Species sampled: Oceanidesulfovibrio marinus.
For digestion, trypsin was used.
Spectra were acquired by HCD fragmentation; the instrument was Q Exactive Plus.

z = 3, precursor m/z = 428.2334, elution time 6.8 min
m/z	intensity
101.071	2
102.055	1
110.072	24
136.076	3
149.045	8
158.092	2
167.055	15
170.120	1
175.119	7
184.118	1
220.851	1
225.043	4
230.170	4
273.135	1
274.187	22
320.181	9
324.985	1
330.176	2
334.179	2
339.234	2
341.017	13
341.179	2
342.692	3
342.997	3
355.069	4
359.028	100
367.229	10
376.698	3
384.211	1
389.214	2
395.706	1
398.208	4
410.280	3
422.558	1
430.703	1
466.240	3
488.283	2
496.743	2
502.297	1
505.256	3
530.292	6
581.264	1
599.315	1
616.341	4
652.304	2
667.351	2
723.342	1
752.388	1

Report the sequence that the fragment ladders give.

Precursor m/z 428.2334 at 3+ works out to 1281.678 Da neutral mass.

Reading from the C-terminal end, the y series starts at water plus a proton (19.018):
y1 175.119: +156.101 = R
y2 274.187: +99.068 = V
y3 389.214: +115.027 = D
y4 488.283: +99.069 = V
y5 616.341: +128.058 = Q
Delta (MH+ - last y): 666.34 = residues not identified by this step

The b ladder begins at 1.007 (a proton) and is read from the N-terminus:
b1 367.229: +366.222 = H with the terminal +229.16
b2 530.292: +163.063 = Y
b3 667.351: +137.059 = H

Peptide match (tmt)-HYHQVDVR; calc. mass 1281.678 Da.

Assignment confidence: confident, 99%
Peak assignments: 101.071 (immonium Q); 110.072 (immonium H); 136.076 (immonium Y); 158.092 (y1-NH3); 175.119 (y1); 184.118 (b1 2+); 230.170 (cleaved tag); 274.187 (y2); 334.179 (b3 2+); 339.234 (a1); 367.229 (b1); 389.214 (y3); 398.208 (b4 2+); 422.558 (precursor-NH3 3+); 488.283 (y4); 496.743 (b6-NH3 2+); 502.297 (a2); 505.256 (b6 2+); 530.292 (b2); 599.315 (y5-NH3); 616.341 (y5); 667.351 (b3)